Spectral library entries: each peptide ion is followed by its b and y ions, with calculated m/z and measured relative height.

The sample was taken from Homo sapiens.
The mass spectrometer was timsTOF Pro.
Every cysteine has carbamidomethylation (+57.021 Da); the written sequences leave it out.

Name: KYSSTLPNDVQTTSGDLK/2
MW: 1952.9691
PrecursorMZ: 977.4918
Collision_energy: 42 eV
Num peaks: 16
260.1969 710 y2+
375.2238 999 y3+
379.1976 733 b3+
432.2453 289 y4+
519.2773 289 y5+
567.2773 611 b5+
620.3250 333 y6+
680.3614 733 b6+
721.3727 500 y7+
777.4141 444 b7+
849.4312 688 y8+
948.4996 477 y9+
1063.5266 544 y10+
1233.6110 477 b11+
1274.6223 677 y12+
1694.7867 144 b16+

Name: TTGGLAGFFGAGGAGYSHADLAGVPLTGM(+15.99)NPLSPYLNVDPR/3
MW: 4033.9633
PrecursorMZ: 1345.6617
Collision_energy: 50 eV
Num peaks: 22
272.1717 216 y2+
387.1987 657 y3+
430.2296 207 b5+
501.2668 612 b6+
558.2882 693 b7+
600.3100 252 y5+
705.3566 432 b8+
713.3940 387 y6+
852.4250 99 b9+
898.4053 252 b20++
950.4853 585 y17++
973.5101 351 y8+
980.4836 261 b11+
1000.0195 486 y18++
1028.5303 378 y19++
1060.5422 90 y9+
1068.5109 396 b24++
1173.5793 396 b26++
1224.1031 999 b27++
1385.6484 207 b16+
1435.7107 558 y27++
1471.2292 207 y28++

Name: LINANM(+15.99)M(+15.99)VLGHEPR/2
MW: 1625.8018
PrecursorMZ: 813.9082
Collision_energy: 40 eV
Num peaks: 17
272.1717 510 y2+
341.2183 432 b3+
401.2143 999 y3+
412.2554 411 b4+
538.2732 361 y4+
595.2947 794 y5+
673.3338 397 b6+
708.3787 397 y6+
807.4471 276 y7+
820.3692 85 b7+
919.4376 290 b8+
954.4825 248 y8+
1032.5216 71 b9+
1101.5179 383 y9+
1226.6021 177 b11+
1286.5980 78 y11+
1355.6447 85 b12+

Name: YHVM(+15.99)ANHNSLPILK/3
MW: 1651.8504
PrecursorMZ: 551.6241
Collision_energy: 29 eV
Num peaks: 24
260.1969 281 y2+
301.1295 799 b2+
400.1979 509 b3+
461.2794 627 y8++
470.3337 509 y4+
492.2112 581 b8++
535.7272 999 b9++
547.2333 472 b4+
583.4178 363 y5+
592.2693 844 b10++
618.2704 272 b5+
627.3372 409 y11++
640.7957 481 b11++
670.4498 554 y6+
676.8714 463 y12++
697.3377 599 b12++
732.3134 500 b6+
745.4008 554 y13++
784.4927 100 y7+
869.3723 236 b7+
921.5516 254 y8+
983.4152 354 b8+
1070.4473 245 b9+
1106.6317 245 y10+

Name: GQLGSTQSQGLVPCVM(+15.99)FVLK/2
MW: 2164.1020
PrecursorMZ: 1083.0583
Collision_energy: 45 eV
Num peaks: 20
260.1969 999 y2+
299.1714 741 b3+
359.2653 849 y3+
443.2249 687 b5+
506.3337 741 y4+
653.3691 902 y5+
672.3311 623 b7+
752.4375 236 y6+
759.3632 741 b8+
887.4218 408 b9+
912.4681 354 y7+
944.4432 258 b10+
1009.5209 827 y8+
1057.5272 140 b11+
1108.5894 827 y9+
1156.5957 548 b12+
1221.6735 107 y10+
1253.6484 247 b13+
1278.6948 473 y11+
1406.7534 408 y12+

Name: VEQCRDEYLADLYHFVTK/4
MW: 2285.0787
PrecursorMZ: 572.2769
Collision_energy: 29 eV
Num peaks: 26
229.1183 490 b2+
248.1605 322 y2+
316.1818 476 y5++
357.1768 409 b3+
459.1927 583 b7++
494.2973 342 y4+
511.7689 456 y8++
517.2075 416 b4+
547.2875 758 y9++
603.8295 603 y10++
631.3562 999 y5+
632.7850 375 b10++
685.3611 530 y11++
690.2985 315 b11++
788.3356 80 b6+
794.4196 630 y6+
828.3721 597 b13++
885.4465 429 y14++
907.5036 275 y7+
917.3782 181 b7+
965.4618 228 y15++
1022.5306 349 y8+
1080.4415 396 b8+
1093.5676 315 y9+
1206.6517 67 y10+
1379.5896 148 b11+